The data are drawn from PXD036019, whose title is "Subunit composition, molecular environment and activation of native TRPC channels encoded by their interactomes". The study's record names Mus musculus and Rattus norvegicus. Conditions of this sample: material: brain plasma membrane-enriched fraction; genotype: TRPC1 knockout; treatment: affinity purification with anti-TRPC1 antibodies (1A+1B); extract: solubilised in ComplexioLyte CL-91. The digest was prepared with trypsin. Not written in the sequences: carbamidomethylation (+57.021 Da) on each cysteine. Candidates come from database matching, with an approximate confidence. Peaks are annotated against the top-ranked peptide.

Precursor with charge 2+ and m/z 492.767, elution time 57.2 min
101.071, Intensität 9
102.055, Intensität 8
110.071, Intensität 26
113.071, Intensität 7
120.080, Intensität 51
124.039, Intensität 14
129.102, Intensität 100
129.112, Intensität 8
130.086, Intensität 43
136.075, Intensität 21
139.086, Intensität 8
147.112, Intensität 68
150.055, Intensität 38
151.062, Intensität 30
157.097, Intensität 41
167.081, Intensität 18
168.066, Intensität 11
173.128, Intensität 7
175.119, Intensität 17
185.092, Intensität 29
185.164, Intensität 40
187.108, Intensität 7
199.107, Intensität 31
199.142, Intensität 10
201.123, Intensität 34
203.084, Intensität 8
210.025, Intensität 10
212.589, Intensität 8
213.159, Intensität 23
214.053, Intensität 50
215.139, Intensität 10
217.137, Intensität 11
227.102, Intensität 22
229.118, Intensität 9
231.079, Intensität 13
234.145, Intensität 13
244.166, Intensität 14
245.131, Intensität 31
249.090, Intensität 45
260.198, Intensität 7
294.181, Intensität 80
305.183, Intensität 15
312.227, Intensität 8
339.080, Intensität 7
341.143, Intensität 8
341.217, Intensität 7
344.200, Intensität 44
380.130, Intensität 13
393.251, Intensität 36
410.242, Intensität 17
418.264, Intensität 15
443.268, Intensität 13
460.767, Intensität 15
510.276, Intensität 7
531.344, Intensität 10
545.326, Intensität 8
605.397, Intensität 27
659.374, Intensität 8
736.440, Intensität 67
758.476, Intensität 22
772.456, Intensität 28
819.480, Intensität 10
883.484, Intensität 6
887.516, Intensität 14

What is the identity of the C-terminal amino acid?
Lysine (K).

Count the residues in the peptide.
Peptide length = 8 residues.

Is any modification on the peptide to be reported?
Yes. Modification(s): oxidation on M2.

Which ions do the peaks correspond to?
120.080 = imm(F), 129.102 = y1-H2O, 130.086 = y1-NH3, 147.112 = y1, 185.092 = b2-CH4SO, 231.079 = b2-H2O, 249.090 = b2, 294.181 = y2, 312.227 = int LVV, 344.200 = int MLV, 380.130 = b3, 393.251 = y3, 443.268 = int MLVV, 460.767 = precursor-CH4SO²⁺, 605.397 = y5, 736.440 = y6, 819.480 = y7-CH4SO, 883.484 = y7

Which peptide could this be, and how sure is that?
TM[+15.9949]MLVVFK
Estimated confidence: 99%
Alternatives: nothing close